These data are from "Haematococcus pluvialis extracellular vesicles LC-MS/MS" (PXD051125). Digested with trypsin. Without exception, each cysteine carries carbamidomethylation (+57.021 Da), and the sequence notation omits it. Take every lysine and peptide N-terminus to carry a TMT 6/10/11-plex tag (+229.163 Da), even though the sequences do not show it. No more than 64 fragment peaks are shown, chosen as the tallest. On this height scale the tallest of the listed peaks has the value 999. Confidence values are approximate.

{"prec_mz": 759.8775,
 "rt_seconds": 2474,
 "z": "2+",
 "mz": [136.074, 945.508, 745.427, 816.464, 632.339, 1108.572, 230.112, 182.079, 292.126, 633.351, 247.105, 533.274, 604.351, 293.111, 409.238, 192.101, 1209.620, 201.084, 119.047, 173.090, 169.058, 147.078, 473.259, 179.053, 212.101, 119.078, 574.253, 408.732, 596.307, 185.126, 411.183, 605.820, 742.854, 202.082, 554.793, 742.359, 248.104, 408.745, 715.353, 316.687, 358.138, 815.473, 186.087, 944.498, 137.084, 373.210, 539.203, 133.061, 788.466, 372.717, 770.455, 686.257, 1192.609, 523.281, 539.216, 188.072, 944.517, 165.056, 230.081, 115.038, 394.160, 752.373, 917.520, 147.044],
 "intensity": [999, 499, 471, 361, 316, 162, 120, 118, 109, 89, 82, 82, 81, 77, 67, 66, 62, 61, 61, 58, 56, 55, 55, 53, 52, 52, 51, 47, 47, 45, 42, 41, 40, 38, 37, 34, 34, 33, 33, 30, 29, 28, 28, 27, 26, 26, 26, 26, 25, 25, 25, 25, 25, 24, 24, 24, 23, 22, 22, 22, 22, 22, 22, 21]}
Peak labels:
182.079,y1 +Y
411.183,y3 +TQ
574.253,y4 +Y
533.274,b3 +DST
632.339,b4 +V
745.427,b5 +L
816.464,b6 +A
945.508,b7 +E
1108.572,b8 +Y
1209.620,b9 +T
292.126,y2-H2O
293.111,y2-NH3
394.160,y3-NH3
686.257,y5-NH3
604.351,a4
788.466,a6
173.090,internal AE-CO
185.126,internal LA
201.084,internal AE
212.101,internal TQ-H2O
230.112,internal TQ
136.074,Imm-Y
Best candidate: DSTVLAEYTQY
Posterior probability: 0.99
PTMs: only the fixed ones; Calculated monoisotopic mass: 1517.7452 Da; Intensity explained: 71%; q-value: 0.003; Precursor neutral mass: 1517.740 Da; Cleavage: one end was not made by the enzyme